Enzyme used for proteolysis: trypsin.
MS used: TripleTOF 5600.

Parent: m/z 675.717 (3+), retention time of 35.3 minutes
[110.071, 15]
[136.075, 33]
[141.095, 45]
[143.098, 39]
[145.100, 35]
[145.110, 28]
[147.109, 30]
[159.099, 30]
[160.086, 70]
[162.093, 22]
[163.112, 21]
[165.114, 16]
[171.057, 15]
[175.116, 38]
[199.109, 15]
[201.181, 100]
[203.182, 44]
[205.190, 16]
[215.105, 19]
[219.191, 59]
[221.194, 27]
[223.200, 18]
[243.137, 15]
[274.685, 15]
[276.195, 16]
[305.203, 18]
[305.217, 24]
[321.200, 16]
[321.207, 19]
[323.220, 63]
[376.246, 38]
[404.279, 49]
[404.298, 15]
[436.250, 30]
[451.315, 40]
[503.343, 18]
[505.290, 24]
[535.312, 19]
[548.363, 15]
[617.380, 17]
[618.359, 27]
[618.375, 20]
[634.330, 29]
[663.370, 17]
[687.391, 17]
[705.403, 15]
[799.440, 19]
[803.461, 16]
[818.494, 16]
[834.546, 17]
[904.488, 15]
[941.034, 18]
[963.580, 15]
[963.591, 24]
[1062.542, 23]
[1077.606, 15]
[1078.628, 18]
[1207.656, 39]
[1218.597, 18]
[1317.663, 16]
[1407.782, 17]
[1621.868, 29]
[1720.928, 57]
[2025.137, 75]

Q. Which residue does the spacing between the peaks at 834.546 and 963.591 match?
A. The residue matching the gap of 129.045 is glutamate (E), residue mass 129.043.

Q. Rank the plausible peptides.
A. [+304.2054]-VVDSIEDEVQK[+304.2054]R
Assignment confidence: 0.99

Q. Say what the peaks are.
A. 2025.137: precursor, 404.279: b1, 1207.656: y7, 175.116: y1, 1621.868: y11, 963.591: y5, 1062.542: b7, 618.375: b3, 1078.628: y6, 503.343: b2, 834.546: y4, 1407.782: y9, 687.391: b4-18, 818.494: b5, 705.403: b4

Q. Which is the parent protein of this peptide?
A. Phenylalanine--tRNA ligase alpha subunit (Farsa, Q8C0C7), residues 128 to 139; number of other genes with the same peptide: 1.